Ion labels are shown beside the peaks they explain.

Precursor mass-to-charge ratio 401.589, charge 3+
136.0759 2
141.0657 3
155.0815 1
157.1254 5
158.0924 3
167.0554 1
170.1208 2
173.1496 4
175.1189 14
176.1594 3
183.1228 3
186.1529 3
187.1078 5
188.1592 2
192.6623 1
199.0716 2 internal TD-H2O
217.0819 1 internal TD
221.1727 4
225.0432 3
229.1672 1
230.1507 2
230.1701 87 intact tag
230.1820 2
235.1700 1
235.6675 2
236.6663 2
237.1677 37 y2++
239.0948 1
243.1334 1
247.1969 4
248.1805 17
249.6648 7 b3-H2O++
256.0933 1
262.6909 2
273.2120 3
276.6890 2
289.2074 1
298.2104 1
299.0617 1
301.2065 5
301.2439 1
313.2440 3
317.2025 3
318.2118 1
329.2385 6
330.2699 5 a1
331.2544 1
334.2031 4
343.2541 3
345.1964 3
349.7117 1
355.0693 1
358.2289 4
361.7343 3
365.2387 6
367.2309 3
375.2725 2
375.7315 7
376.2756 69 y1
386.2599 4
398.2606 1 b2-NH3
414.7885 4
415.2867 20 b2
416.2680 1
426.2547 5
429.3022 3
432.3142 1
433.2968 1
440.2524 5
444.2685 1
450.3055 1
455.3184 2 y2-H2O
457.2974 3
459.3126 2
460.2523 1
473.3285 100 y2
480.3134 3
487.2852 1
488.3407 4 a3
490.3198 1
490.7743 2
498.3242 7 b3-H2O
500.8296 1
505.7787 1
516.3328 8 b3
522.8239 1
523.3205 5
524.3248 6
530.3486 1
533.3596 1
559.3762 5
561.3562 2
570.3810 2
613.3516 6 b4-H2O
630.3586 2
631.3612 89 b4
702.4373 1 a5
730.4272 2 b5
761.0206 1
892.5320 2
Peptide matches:
  K(+229.16)GTDVPK(+229.16), probability 70%
Measured neutral mass: 1201.745 Da

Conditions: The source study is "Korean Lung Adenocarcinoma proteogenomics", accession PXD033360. Material from Homo sapiens was analysed. Experimental condition: material: lung tissue; clinical group: never-smoker lung adenocarcinoma without EGFR or ALK alteration; extract: tryptic peptides, high-pH reversed-phase fraction, global proteome; fraction: 11. Digest: trypsin. The mass spectrometer used was Q Exactive, with HCD as the fragmentation method.